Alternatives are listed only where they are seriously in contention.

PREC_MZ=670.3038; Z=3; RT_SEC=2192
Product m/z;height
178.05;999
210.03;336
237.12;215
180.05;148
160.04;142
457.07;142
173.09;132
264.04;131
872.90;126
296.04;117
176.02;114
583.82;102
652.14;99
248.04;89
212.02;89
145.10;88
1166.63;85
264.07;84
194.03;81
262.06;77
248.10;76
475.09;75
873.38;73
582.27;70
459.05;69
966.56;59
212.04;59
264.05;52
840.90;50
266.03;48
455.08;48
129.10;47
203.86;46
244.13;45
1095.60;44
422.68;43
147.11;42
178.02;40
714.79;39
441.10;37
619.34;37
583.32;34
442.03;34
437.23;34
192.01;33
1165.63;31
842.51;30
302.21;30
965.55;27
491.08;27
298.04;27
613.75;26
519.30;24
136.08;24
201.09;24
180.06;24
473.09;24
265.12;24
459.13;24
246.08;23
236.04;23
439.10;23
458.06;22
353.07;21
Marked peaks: y1-H2O (129.10); imm(Y) (136.08); y1 (147.11); a2 (237.12); b2 (265.12); y8^2 (437.23); y5 (519.30); y16^3 (582.27); y16-CH4SO^2 (840.90); y16^2 (872.90)
Best hit: TYPGVM[Oxidation]HSSC[Carbamidomethyl]PQEMAAVK
Certainty: uncertain
Precursor neutral mass: 2007.890 Da

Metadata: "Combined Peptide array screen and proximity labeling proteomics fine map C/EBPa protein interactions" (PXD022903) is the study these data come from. Source species: Homo sapiens. The sample: strain: NB4; material: cells; extract: neutravidin pulldown of biotinylated proteins; method: BioID, label-free DDA, Q Exactive HF-X. The peptides result from digestion with trypsin. Fragmentation technique: HCD.